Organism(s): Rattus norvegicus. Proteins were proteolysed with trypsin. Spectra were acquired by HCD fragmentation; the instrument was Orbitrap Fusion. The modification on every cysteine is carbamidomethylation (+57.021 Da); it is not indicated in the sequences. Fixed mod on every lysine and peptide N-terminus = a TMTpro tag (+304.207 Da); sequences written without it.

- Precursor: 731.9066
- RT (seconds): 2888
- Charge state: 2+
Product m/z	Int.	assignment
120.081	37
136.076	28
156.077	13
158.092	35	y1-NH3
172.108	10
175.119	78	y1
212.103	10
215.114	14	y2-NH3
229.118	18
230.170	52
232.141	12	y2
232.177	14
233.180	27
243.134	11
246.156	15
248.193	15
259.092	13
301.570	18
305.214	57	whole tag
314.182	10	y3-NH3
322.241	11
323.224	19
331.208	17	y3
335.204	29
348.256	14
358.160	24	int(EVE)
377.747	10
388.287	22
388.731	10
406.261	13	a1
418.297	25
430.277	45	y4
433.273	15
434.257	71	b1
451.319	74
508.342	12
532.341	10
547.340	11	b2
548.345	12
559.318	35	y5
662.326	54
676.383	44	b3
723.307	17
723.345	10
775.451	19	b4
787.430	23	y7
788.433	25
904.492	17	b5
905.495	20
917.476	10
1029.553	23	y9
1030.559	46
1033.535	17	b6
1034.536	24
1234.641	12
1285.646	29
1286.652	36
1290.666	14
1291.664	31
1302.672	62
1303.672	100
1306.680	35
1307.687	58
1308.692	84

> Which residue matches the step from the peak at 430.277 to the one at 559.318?
A residue mass of 129.043, that of glutamate (E), matches the observed gap of 129.041.

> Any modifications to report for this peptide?
No modifications to list.

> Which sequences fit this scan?
1. EIEVEEVVGR: confident

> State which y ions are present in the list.
y1, y2, y3, y4, y5, y7 and y9.

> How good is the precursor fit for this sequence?
m/z (calc) = 731.9073; error = -0.9 ppm.